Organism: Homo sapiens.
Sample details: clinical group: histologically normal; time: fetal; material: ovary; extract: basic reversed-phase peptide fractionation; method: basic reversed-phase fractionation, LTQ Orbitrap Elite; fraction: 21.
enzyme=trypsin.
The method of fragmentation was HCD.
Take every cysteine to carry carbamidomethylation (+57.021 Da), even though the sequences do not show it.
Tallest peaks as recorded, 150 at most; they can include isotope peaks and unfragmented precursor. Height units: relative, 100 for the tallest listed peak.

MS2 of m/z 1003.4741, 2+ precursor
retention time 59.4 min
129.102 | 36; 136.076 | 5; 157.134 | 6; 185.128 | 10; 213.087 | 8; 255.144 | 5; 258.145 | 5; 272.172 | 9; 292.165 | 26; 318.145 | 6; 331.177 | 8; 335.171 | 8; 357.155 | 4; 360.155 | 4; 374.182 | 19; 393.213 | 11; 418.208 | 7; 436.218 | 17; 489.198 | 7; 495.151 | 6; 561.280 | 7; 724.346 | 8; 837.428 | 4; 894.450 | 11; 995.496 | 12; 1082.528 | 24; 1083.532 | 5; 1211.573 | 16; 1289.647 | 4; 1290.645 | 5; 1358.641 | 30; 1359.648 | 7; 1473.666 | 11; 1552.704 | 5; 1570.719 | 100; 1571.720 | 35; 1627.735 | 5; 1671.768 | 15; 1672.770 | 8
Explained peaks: 272.17 = y2 +PR, 561.28 = y5 +SAM, 724.35 = y6 +Y, 837.43 = y7 +L, 894.45 = y8 +G, 995.50 = y9 +T, 1082.53 = y10 +S, 1211.57 = y11 +E, 1358.64 = y12 +F, 1473.67 = y13 +D, 1570.72 = y14 +P, 1671.77 = y15 +T, 335.17 = b2 +(carb)-YK, 436.22 = b3 +T, 255.14 = y2-NH3, 1552.70 = y14-H2O, 318.15 = b2-NH3, 418.21 = b3-H2O, 213.09 = internal-PD, 360.16 = internal-PDF, 489.20 = internal-PDFE, 136.08 = Y immonium, 1083.53 = y10 13C, 1359.65 = y12 13C, 1571.72 = y14 13C, 1672.77 = y15 13C
Call: (carb)-YKTPDFESTGLYSAMPR [near certain, 99%]
Mods: carbamylation on the N-terminus
Molecular formula: C89H132N22O29S
Calculated monoisotopic mass: 2004.9251 Da
Protein's organism: Homo sapiens
Measured neutral mass: 2004.934 Da
Order not shown by the fragments: Y1-K2, S13-M15, P16-R17